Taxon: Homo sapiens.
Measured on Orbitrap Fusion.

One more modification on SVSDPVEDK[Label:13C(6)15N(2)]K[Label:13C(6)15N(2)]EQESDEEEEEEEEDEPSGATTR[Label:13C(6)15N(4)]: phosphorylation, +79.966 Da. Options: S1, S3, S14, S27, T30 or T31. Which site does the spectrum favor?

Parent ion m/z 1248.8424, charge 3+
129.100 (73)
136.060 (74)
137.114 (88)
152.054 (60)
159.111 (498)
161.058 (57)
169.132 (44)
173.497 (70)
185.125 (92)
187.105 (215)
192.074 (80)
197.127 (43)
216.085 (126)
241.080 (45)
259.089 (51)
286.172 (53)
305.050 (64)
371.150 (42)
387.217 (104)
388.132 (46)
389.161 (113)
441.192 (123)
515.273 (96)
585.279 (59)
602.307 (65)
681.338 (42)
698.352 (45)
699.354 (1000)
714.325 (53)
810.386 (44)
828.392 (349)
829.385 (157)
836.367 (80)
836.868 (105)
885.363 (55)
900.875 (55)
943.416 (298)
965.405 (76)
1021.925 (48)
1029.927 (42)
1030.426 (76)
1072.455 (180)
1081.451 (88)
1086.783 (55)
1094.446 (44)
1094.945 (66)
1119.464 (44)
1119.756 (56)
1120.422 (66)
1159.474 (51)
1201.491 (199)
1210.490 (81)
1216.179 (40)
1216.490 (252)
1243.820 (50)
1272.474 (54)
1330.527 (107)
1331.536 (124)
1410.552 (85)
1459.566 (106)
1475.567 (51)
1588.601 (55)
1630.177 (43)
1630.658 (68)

Ion(s) b4 at 389.161 and b7 at 714.325: match for S14, no match for S3. The site that agrees with b2 at 187.105, b4 at 389.161 and b7 at 714.325 is S14 and not S1. S14 fits y7 at 699.354, y8 at 828.392 and y9 at 943.416; the alternative, S27, fails to. The modified site is S14, giving SVSDPVEDK[Label:13C(6)15N(2)]K[Label:13C(6)15N(2)]EQES[Phospho]DEEEEEEEEDEPSGATTR[Label:13C(6)15N(4)].

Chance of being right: 98%
Annotation:
159.11,a2
169.13,internal PV-CO
185.13,y1
187.11,b2
197.13,internal PV
241.08,internal EE-H2O
259.09,internal EE
286.17,y2
371.15,b4-H2O
387.22,y3
388.13,internal EEE
389.16,b4
441.19,internal DPVE
515.27,y5
585.28,b6
602.31,y6
681.34,y7-H2O
699.35,y7
714.33,b7
810.39,y8-H2O
828.39,y8
829.39,y8+i
836.37,b15-H3PO4^2
836.87,b15-H3PO4^2+i
885.36,b15^2
900.88,b16-H3PO4^2
943.42,y9
965.41,b17-H3PO4^2
1029.93,b18-H3PO4^2
1030.43,b18-H3PO4^2+i
1072.46,y10
1094.45,b19-H3PO4^2
1094.95,b19-H3PO4^2+i
1201.49,y11
1216.18,precursor-H3PO4^3
1272.47,b21^2
1330.53,y12
1331.54,y12+i
1459.57,y13
1588.60,y14
1630.18,y27^2
1630.66,b29-H3PO4^2